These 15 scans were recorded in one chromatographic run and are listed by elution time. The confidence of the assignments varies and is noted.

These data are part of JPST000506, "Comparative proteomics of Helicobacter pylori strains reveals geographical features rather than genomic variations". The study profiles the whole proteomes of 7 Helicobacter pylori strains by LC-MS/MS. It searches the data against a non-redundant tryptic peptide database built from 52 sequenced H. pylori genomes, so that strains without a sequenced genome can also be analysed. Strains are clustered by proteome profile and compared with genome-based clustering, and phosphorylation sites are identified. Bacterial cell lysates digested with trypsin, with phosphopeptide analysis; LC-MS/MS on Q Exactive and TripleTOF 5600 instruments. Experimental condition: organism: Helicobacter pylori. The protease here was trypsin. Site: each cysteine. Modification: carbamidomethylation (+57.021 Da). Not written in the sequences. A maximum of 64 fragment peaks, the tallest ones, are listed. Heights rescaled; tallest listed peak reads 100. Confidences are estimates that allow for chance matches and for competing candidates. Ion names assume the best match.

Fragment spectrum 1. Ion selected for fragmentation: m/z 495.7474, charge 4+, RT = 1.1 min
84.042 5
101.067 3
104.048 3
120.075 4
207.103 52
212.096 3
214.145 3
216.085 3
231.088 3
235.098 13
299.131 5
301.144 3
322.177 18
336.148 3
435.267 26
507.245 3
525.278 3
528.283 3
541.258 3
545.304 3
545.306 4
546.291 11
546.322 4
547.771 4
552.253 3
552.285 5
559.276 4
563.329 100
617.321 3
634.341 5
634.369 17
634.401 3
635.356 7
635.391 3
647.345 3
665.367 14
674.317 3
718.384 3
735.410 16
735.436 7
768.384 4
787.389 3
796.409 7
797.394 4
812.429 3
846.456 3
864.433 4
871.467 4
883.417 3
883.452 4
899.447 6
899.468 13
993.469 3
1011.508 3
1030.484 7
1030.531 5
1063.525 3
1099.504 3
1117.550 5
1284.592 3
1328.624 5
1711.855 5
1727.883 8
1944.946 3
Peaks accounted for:
435.267,y3
563.329,y4
634.369,y5
735.410,y6
899.468,b8
1030.484,b9
1117.550,b10
559.276,b10++
718.384,y6-NH3
846.456,y7-NH3
1063.525,y9-H2O
1727.883,y15-H2O
864.433,y15-H2O++
1099.504,b10-H2O
1328.624,b12-H2O
871.467,a8
Call: SFTEIHALMSQTAQLFR (45%); alternatively SFTEIHALMSQTAQIFR (45%)
Leucine and isoleucine cannot be told apart here.

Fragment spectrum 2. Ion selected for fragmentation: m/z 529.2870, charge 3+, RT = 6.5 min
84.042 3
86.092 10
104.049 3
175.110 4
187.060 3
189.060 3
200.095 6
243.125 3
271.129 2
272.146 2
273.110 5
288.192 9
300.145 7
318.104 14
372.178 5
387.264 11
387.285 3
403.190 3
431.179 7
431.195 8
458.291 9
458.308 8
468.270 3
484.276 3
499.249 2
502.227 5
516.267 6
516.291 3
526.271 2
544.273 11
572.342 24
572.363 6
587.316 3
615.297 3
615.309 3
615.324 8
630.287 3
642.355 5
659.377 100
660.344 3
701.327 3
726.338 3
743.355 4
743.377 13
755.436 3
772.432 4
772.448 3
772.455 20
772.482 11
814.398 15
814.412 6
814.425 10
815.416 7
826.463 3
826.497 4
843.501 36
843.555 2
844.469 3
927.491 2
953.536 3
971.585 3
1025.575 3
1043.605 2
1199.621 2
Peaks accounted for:
387.264,y3
458.308,y4
572.342,y5
659.377,y6
772.455,y7
843.501,y8
431.195,b4
544.273,b5
615.324,b6
743.377,b7
814.412,b8
927.491,b9
1199.621,b12
642.355,y6-NH3
755.436,y7-NH3
826.463,y8-NH3
953.536,y9-H2O
1025.575,y10-NH3
526.271,b5-H2O
726.338,b7-NH3
587.316,a6
Call: MGELIAQALSNAVLR (99%)
Calculated mass: 1584.8658 Da | Cleavages seen: 9 of 14 | Source protein: Polyprenyl synthetase family protein (F7218_00695, A0A7K1NYJ3)

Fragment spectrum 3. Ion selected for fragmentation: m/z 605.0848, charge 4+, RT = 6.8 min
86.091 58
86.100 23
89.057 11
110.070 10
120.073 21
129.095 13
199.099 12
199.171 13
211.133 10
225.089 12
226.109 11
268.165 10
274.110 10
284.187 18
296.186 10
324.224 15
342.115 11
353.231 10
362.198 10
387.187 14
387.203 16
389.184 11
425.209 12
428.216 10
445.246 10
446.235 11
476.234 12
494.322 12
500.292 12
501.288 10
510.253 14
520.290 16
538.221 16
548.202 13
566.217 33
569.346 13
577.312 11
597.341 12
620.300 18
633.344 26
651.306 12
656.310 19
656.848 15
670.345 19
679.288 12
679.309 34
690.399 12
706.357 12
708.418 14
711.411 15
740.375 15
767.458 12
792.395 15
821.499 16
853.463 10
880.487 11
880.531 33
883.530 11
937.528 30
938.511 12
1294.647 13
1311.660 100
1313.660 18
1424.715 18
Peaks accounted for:
362.198,y3
633.344,y6
1311.660,y12
1424.715,y13
387.203,b3
500.292,b4
597.341,b5
880.531,b8
1294.647,y12-NH3
569.346,a5
324.224,int(LPL)
566.217,int(PEDSH)
110.070,immonium H
Call: ILCLPLIGIIPEDSHIISATNK (90%)
Calculated mass: 2416.3400 Da | Cleavages seen: 8 of 21

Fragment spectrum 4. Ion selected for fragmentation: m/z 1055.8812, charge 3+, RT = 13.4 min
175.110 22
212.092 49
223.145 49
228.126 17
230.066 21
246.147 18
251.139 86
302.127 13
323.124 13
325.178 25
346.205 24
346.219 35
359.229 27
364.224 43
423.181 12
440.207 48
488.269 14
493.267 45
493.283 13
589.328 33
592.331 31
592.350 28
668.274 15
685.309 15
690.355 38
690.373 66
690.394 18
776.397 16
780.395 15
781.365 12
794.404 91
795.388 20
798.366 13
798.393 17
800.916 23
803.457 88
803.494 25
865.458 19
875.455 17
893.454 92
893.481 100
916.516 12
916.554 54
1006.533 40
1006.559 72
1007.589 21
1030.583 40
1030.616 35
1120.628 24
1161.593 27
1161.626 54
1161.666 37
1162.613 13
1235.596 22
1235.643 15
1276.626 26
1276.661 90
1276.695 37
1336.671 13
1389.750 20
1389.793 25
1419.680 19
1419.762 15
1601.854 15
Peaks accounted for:
589.328,y5
690.373,y6
803.457,y7
916.554,y8
1030.583,y9
1161.626,y10
1276.661,y11
1389.750,y12
800.916,y14++
493.283,b4
592.350,b5
794.404,b7
893.481,b8
1006.559,b9
1235.643,b11
1336.671,b12
1235.596,y22-NH3++
346.219,b3-H2O
776.397,b7-H2O
875.455,b8-H2O
Call: HLIEVSDVINDTTQPNLDMNLLTTEIAR (99%)
Calculated mass: 3164.6023 Da | Cleavages seen: 16 of 27

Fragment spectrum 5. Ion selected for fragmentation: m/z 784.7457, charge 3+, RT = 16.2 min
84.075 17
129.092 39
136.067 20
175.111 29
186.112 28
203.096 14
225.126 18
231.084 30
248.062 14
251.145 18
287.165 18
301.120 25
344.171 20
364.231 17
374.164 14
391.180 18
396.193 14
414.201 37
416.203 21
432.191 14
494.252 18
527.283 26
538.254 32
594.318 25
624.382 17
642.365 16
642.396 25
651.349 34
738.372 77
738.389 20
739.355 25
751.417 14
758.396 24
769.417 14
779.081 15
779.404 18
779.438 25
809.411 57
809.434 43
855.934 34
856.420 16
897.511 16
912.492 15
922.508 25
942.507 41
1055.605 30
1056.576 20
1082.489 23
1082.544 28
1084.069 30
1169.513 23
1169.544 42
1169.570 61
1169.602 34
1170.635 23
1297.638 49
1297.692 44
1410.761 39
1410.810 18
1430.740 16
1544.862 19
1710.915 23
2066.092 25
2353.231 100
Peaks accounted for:
538.254,y4
651.349,y5
738.372,y6
809.411,y7
922.508,y8
1082.544,y9
1169.570,y10
1297.638,y11
1410.761,y12
855.934,y14++
912.492,y15++
2066.092,y17
1084.069,y18++
779.438,b7
942.507,b8
1055.605,b9
1430.740,b12
374.164,y3-NH3
624.382,b6-H2O
779.081,parent-NH3+++
432.191,int(SCLA)
Call: GKTELIHYIKSCLASLFTDR (99%)
Calculated mass: 2351.2308 Da | Cleavages seen: 14 of 19 | Source protein: Phosphoenolpyruvate synthase (ppsA, P56070)

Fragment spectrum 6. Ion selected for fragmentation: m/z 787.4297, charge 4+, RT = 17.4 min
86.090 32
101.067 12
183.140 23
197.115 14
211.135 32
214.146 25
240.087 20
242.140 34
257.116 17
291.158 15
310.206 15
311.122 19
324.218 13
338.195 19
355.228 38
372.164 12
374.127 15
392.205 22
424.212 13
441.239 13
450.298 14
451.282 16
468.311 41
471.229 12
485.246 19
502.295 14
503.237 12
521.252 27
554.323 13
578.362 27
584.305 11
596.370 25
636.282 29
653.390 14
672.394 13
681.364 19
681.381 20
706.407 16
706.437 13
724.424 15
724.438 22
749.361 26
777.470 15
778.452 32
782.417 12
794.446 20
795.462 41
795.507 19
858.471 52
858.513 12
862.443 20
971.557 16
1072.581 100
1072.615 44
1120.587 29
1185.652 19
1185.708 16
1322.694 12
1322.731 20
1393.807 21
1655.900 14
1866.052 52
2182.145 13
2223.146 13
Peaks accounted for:
291.158,y3
392.205,y4
521.252,y5
636.282,y6
749.361,y7
862.443,y8
1072.581,y10
1185.652,y11
1322.731,y12
1655.900,y15
1866.052,y17
2182.145,y20
355.228,b3
468.311,b4
596.370,b5
724.438,b6
795.462,b7
503.237,y5-H2O
450.298,b4-H2O
451.282,b4-NH3
578.362,b5-H2O
706.437,b6-H2O
777.470,b7-H2O
778.452,b7-NH3
372.164,int(YAH)
374.127,int(GSND)
441.239,int(IQQA)
471.229,int(VYAH)
485.246,int(YAHL)
681.364,int(PIVYAH)
681.381,int(PIILDE)
Call: QILIQQALGSNDPIVYAHLPIILDETSGK (95%)
Calculated mass: 3145.7023 Da | Cleavages seen: 17 of 28 | Source protein: GlutamylGlutaminyl-tRNA synthetase (gltX2, Q9ZLJ1)

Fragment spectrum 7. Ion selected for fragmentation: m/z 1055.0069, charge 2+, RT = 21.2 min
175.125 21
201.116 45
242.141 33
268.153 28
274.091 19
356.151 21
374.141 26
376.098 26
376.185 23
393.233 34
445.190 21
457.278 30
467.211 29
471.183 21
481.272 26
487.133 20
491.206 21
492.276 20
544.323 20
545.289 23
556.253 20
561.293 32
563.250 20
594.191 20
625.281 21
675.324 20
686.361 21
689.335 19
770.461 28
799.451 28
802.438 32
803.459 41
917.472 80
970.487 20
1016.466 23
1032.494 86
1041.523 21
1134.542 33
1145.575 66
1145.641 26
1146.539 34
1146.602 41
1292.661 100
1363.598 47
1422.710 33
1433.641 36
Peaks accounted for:
561.293,y5
802.438,y7
917.472,y8
1032.494,y9
1145.575,y10
1292.661,y11
376.185,int(FLD)
Call: LSLQMDEFLDDLQLSGER (90%)
Calculated mass: 2108.0096 Da | Cleavages seen: 6 of 17

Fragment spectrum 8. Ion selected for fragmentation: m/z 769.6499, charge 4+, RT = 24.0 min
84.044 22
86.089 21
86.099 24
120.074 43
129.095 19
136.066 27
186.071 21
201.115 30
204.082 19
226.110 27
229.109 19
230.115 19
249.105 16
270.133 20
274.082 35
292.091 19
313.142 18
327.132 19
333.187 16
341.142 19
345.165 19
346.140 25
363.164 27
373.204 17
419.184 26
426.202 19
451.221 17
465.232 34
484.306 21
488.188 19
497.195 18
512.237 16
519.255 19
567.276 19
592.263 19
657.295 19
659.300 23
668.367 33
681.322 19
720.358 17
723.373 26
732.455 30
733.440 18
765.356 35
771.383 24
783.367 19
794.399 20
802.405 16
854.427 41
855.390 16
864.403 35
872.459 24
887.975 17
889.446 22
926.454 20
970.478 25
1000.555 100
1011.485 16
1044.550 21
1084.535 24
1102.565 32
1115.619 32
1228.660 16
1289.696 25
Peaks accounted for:
333.187,y2
1000.555,y8
1228.660,y10
794.399,y13++
1044.550,y19++
889.446,b8
1102.565,b11
345.165,b3-H2O
657.295,b6-H2O
771.383,b7-NH3
1084.535,b11-H2O
346.140,int(VMD)
668.367,int(PTRLAE)
84.044,immonium E-H2O
86.099,immonium L/I
Call: QPHPQSLTVGGVTSVMDILDPTRLAEWK (90%)
Calculated mass: 3074.5859 Da | Cleavages seen: 7 of 27

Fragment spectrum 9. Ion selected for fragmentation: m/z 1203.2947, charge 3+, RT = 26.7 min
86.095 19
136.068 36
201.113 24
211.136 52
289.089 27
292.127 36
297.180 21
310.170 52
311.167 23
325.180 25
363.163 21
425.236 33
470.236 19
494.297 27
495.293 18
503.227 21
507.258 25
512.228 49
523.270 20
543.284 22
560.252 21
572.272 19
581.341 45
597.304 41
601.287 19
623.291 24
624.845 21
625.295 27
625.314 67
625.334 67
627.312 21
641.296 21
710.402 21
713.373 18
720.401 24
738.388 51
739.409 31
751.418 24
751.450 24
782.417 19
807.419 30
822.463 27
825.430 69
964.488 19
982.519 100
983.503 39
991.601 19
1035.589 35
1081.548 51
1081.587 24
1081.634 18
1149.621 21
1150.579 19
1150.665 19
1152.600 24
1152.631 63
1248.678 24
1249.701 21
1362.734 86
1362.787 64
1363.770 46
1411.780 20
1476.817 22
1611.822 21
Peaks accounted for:
310.170,y2
494.297,y4
581.341,y5
751.450,y7
822.463,y8
982.519,y9
1081.587,y10
1152.600,y11
1362.734,y13
1476.817,y14
560.252,b5
964.488,y9-H2O
1248.678,y12-NH3
624.845,y12-NH3++
86.095,immonium L/I
Call: AEIMDLLSPIGDVYQAGTLSGNPLAVCAGLSALYK (90%)
Calculated mass: 3606.8314 Da | Cleavages seen: 11 of 34 | Source protein: Glutamate-1-semialdehyde 2,1-aminomutase (hemL, A0A4Y4XLU5)

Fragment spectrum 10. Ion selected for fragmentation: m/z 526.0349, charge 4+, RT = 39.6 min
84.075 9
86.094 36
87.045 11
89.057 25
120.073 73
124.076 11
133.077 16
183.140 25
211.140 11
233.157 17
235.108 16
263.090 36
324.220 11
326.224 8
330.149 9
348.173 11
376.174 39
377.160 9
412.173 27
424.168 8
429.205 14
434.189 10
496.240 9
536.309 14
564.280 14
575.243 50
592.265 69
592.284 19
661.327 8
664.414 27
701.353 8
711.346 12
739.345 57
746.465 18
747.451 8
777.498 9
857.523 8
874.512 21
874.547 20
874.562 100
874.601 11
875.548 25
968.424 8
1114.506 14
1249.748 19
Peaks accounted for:
664.414,y5
777.498,y6
874.547,y7
1249.748,y10
429.205,b4
592.265,b5
739.345,b6
1114.506,b9
857.523,y7-NH3
575.243,b5-NH3
564.280,a5
711.346,a6
86.094,immonium L/I
Call: KGENYFLDFIPIIFTRK (99%)
Calculated mass: 2100.1408 Da | Cleavages seen: 8 of 16 | Source protein: M23 family metallopeptidase (HGK51_02445, A0ABD7CC32)

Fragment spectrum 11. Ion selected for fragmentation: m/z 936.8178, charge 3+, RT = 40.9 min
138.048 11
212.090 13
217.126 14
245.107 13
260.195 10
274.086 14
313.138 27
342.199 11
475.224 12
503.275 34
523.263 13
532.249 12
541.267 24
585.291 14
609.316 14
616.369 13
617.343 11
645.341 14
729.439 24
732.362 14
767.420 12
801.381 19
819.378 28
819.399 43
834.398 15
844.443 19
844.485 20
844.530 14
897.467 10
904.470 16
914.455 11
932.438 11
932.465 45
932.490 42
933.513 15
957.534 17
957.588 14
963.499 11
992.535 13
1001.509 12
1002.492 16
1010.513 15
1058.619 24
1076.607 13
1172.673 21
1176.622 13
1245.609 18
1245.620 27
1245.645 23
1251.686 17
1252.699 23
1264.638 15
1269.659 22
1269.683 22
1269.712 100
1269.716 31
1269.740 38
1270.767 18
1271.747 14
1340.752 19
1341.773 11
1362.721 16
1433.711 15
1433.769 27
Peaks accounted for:
260.195,y2
503.275,y4
616.369,y5
729.439,y6
844.485,y7
1058.619,y9
1172.673,y10
1269.712,y11
1251.686,y11-H2O
1252.699,y11-NH3
541.267,int(PNTLD)
Call: SSLGLIYDLPFSVM[+15.9949]PNTLDLINELK (90%)
Calculated mass: 2807.4667 Da | Cleavages seen: 8 of 24 | Source protein: 23S rRNA (Guanosine(2251)-2'-O)-methyltransferase RlmB (rlmB, A0AAW8XDL6)

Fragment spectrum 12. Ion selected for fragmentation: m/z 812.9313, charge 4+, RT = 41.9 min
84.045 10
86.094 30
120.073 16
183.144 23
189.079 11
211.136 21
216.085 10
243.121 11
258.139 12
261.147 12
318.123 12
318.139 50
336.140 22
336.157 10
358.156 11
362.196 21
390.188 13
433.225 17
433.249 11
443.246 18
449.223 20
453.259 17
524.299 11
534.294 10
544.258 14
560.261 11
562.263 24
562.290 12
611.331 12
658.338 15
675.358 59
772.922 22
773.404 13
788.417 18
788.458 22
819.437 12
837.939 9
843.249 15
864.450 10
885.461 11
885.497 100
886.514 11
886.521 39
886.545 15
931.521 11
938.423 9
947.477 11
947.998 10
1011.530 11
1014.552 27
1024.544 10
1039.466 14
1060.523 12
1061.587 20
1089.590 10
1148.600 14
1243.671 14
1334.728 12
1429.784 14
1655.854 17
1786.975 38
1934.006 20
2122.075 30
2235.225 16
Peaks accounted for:
433.249,y4
562.290,y5
675.358,y6
788.458,y7
885.497,y8
1014.552,y9
336.157,b3
788.417,b7
2122.075,b19
2235.225,b20
658.338,y6-NH3
318.139,b3-H2O
560.261,b5-H2O
84.045,immonium E-H2O
86.094,immonium L/I
Call: STFLEPISVHFHIGSQLLDLEPIIEASQK (90%)
Calculated mass: 3247.7129 Da | Cleavages seen: 9 of 28 | Source protein: Diaminopimelate decarboxylase (lysA, A0AB36S2I8)

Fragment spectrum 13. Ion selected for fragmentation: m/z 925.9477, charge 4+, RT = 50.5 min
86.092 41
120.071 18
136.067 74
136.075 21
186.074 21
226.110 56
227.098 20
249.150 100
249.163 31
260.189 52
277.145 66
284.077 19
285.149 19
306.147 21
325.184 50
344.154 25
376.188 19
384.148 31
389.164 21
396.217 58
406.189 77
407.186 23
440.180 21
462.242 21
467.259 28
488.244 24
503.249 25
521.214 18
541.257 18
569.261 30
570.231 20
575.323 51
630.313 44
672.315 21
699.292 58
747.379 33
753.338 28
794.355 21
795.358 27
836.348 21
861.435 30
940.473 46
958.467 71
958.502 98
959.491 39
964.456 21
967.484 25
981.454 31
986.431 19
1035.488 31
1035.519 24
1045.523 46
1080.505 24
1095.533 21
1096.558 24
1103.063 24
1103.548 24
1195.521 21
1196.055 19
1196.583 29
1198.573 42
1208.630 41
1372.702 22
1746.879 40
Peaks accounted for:
747.379,y7
861.435,y8
958.467,y9
1095.533,y10
1208.630,y11
1746.879,y15
1045.523,y19++
569.261,b4
1035.519,b9
1198.573,b10
940.473,y9-H2O
249.163,a2
306.147,int(AAY)
344.154,int(GTNA)
376.188,int(VEF)
440.180,int(EFY)
467.259,int(PQVAA)
503.249,int(LEYP)
136.075,immonium Y
Call: YLEYPQVAAYLGQDGTNAVEFYLHPNGDISDLK (90%)
Calculated mass: 3699.7733 Da | Cleavages seen: 10 of 32

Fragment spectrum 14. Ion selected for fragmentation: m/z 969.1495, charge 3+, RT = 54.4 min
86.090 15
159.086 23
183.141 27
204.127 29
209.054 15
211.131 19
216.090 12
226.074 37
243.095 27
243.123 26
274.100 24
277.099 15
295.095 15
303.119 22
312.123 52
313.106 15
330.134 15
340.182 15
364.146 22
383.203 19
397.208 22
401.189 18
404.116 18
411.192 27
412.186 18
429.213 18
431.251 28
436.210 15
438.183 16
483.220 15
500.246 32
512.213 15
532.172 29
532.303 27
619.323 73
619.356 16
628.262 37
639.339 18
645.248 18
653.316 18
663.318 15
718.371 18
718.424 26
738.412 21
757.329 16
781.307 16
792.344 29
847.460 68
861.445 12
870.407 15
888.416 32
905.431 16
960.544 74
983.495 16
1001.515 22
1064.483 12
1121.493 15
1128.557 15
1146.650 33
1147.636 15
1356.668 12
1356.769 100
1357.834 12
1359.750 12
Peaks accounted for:
532.303,y5
619.356,y6
718.424,y7
847.460,y8
960.544,y9
1356.769,y12
429.213,b4
500.246,b5
663.318,b6
792.344,b7
905.431,b8
411.192,b4-H2O
412.186,b4-NH3
483.220,b5-NH3
888.416,b8-NH3
1001.515,b9-NH3
Call: NQSVAYEILCENQPLWIEVSTNLGK (90%)
Calculated mass: 2904.4328 Da | Cleavages seen: 11 of 24

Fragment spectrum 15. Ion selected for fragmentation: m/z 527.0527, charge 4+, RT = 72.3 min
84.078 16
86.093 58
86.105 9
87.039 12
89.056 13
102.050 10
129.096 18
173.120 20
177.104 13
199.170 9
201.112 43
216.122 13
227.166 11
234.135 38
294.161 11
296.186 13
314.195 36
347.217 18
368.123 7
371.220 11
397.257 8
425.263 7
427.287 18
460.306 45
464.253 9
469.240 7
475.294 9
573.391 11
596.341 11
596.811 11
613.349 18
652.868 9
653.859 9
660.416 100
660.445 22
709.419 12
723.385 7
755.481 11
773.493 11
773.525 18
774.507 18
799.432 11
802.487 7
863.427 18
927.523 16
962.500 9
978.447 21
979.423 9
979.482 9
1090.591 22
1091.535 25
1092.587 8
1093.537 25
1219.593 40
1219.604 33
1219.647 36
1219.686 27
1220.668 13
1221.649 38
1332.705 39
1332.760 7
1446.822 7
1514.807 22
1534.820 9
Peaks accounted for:
460.306,y4
573.391,y5
660.416,y6
773.525,y7
927.523,b8
1090.591,b9
1219.647,b10
1332.705,b11
723.385,b12++
709.419,b6-H2O
1514.807,b13-H2O
427.287,int(ILSL)
86.093,immonium L/I
Call: KLDLTRAEYEILSLLISK (90%)
Calculated mass: 2104.2144 Da | Cleavages seen: 7 of 17 | Source protein: Transcriptional regulatory protein ArsR (arsR, O24973)